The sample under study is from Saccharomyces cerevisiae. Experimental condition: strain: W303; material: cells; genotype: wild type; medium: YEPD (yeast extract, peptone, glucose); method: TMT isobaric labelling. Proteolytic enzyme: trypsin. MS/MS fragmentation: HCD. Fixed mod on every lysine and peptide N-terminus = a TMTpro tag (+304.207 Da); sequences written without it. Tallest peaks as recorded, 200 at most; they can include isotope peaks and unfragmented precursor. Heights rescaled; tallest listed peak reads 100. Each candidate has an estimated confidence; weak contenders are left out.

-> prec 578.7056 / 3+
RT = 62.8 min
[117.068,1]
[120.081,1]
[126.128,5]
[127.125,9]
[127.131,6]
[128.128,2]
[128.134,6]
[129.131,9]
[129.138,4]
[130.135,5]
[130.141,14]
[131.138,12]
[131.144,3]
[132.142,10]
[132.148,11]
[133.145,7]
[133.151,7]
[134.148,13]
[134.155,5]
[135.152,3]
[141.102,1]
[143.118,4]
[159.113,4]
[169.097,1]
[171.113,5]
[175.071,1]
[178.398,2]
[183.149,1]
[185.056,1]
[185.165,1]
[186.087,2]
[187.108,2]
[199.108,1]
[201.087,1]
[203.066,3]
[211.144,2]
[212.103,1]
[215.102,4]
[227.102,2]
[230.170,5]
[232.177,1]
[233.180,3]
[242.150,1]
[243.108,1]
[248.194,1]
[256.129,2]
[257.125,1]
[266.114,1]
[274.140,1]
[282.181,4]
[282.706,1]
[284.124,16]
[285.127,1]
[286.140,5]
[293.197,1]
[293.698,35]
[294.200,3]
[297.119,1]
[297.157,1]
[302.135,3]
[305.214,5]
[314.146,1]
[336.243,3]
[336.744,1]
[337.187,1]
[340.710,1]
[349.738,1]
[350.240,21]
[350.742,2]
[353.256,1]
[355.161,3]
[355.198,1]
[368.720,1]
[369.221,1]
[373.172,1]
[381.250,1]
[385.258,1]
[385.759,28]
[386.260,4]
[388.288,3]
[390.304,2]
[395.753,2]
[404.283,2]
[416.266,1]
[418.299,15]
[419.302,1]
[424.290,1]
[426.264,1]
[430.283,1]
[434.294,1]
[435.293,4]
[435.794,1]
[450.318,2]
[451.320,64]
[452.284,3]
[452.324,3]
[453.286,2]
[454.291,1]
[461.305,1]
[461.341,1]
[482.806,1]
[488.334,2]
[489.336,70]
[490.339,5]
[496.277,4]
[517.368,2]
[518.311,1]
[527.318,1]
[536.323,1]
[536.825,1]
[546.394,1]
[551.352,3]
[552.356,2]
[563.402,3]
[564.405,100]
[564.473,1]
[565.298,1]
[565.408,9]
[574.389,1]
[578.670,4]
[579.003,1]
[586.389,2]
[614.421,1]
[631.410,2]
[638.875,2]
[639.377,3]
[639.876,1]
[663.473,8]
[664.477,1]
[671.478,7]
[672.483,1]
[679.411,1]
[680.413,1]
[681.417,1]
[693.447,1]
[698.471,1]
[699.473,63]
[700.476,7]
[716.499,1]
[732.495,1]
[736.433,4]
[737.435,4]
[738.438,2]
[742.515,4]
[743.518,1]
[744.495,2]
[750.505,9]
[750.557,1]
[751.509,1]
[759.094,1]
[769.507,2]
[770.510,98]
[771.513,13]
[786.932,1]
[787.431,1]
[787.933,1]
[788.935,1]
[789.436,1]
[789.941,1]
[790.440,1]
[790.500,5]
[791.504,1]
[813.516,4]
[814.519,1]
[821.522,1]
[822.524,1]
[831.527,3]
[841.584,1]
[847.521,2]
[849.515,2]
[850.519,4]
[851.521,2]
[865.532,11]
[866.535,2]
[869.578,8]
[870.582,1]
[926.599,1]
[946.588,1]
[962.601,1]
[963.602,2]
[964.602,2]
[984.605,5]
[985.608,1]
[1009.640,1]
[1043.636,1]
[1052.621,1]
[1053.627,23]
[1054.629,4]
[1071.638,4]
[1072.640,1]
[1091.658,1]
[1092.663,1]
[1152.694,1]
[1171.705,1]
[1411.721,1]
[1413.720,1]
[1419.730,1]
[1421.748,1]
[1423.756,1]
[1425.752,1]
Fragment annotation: y1 +K (451.320); y2 +L (564.405); y2(2+) (282.706); y3 +V (663.473); y4 +S (750.505); y5 +D (865.532); y6 +V (964.602); y6(2+) (482.806); b1 +L (418.299); b2 +A (489.336); b3 +P (586.389); b4 +L (699.473); b5 +A (770.510); b6 +V (869.578); b7 +D (984.605); b8 +S (1071.638); y1-NH3 (434.294); y2-H2O (546.394); y4-H2O (732.495); y5-H2O (847.521); y6-H2O (946.588); b8-H2O (1053.627); b9-H2O (1152.694); a1 (390.304); a2 (461.341); a4 (671.478); a5 (742.515); a6 (841.584); a8 (1043.636); int AP-CO (141.102); int AV-CO (143.118); int SV-CO (159.113); int AP (169.097); int AV (171.113); int DS-CO (175.071); int PL-CO (183.149); int DS-H2O (185.056); int SV (187.108); int DS (203.066); int PL (211.144); int VD (215.102); int APL (282.181); int VDS-H2O (284.124); int AVD (286.140); int VDS (302.135); int AVDS (373.172); int PLAV (381.250); int PLAVD (496.277); intact tag (305.214); reporter (126.128); reporter (127.125); reporter (127.131); reporter (128.128); reporter (128.134); reporter (129.131); reporter (129.138); reporter (130.135); reporter (130.141); reporter (131.138); reporter (131.144); reporter (132.142); reporter (132.148); reporter (133.145); reporter (133.151); reporter (134.148); reporter (134.155); reporter (135.152); int VDS-H2O 13C (285.127); b1 13C (419.302); y1 13C (452.324); b2 13C (490.339); y2 13C (565.408); y3 13C (664.477); a4 13C (672.483); b4 13C (700.476); a5 13C (743.518); y4 13C (751.509); b5 13C (771.513); y5 13C (866.535); b6 13C (870.582); b7 13C (985.608); b8-H2O 13C (1054.629); b8 13C (1072.640)
Peptide call: LAPLAVDSVLK (99%)
Chemical formula: C68[13C]14H142N14[15N]4O21
Monoisotopic mass: 1733.0948 Da
Backbone bonds with an ion: 10 of 10
Taxon: Saccharomyces cerevisiae